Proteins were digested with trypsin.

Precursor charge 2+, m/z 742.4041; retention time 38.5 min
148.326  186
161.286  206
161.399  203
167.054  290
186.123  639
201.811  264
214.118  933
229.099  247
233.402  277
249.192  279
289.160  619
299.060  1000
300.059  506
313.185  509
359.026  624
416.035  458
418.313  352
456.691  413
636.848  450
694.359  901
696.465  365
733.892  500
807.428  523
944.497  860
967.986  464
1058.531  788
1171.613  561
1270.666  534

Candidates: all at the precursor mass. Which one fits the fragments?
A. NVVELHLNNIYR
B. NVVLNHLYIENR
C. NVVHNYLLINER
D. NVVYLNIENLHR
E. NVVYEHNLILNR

B

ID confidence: 99%
Peaks accounted for: a2 = 186.123; b2 = 214.118; y2 = 289.160; b3 = 313.185; y5 = 694.359; parent-NH3++ = 733.892; y6 = 807.428; y7 = 944.497; y8 = 1058.531; y9 = 1171.613; y10 = 1270.666